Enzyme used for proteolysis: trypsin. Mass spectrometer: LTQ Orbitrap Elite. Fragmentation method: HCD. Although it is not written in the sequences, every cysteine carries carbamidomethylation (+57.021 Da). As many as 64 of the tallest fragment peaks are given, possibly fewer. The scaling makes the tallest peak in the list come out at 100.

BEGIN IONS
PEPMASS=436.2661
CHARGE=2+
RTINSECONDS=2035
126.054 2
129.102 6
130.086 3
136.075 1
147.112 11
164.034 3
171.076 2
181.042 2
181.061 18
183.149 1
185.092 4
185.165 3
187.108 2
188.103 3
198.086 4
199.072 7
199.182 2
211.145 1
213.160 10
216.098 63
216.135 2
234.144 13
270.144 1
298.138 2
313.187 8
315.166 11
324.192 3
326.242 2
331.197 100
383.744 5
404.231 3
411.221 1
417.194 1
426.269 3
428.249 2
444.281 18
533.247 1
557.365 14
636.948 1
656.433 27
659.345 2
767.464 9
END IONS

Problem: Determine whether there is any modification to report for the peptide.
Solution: No modifications to list.

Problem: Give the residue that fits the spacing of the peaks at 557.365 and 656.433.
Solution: Between the peaks lies a gap of 99.068, matching valine (V), for which the residue mass is 99.068.

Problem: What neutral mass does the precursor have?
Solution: That works out to 870.518 Da: (m/z − 1.00728) × 2.

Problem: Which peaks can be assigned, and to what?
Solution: 147.112 (y1), 234.144 (y2), 331.197 (y3), 444.281 (y4), 557.365 (y5), 656.433 (y6), 216.098 (b2), 315.166 (b3), 428.249 (b4), 129.102 (y1-H2O), 130.086 (y1-NH3), 216.135 (y2-H2O), 313.187 (y3-H2O), 426.269 (y4-H2O), 767.464 (y7-NH3), 383.744 (y7-H2O++), 198.086 (b2-H2O), 199.072 (b2-NH3), 298.138 (b3-NH3), 411.221 (b4-NH3), 188.103 (a2), 183.149 (LP-CO internal), 185.092 (PS internal), 185.165 (VL-CO internal), 211.145 (LP internal), 213.160 (VL internal), 326.242 (VLL internal)

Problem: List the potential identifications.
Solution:
  SQVLLPSK (confidence 0.99)

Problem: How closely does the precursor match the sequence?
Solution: The error is +0.2 ppm, given a calculated m/z of 436.2660.

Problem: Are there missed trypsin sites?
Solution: Zero missed sites.

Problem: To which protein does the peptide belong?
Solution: Immunoglobulin heavy constant mu (IGHM, P01871), residues 69 to 76; number of other genes with the same peptide: 1.

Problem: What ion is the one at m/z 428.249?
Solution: That peak, m/z 428.249, is b4: the first 4 residues (SQVL), charge 1+.